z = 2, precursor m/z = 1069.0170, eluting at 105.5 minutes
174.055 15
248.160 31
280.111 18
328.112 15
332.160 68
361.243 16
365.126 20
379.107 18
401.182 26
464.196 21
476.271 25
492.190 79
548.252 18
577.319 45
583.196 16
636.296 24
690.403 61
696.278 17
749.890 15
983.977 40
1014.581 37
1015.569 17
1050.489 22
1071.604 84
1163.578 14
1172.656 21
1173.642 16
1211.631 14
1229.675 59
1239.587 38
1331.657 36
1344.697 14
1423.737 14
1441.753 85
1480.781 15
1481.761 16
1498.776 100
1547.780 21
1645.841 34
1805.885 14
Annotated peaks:
y2	248.16
y3	361.24
y4	476.27
y5	577.32
y6	690.40
y9	1014.58
y10	1071.60
y11	1172.66
y12	1229.68
y13	1344.70
y14	1441.75
y15	1498.78
y15^2+	749.89
y16	1645.84
y17	1805.89
b2	332.16
b3	492.19
b5	696.28
y14-18	1423.74
a3	464.20
int. C[+57.0215]FG	365.13
int. W[+31.9898]C[+57.0215]	379.11
int. W[+31.9898]C[+57.0215]FG	583.20
First choice: IW[+31.9898]C[+57.0215]FGPDGTGPNILTDITK
Confidence: 90%
Formula: C95H145N23O31S
Monoisotopic mass: 2136.0198 Da
Bond coverage: 14 of 18
Protein match: Elongation factor 2 (Eef2, P58252)
Protein positions: 649-667
Species: Mus musculus
Observed mass: 2136.019 Da
Order not fixed by the main ion series: I1-W2, P11-I13, T18-K19

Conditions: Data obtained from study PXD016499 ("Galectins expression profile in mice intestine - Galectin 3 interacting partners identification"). The sample comes from Mus musculus. For digestion, trypsin was used. For these spectra the fragmentation method was HCD.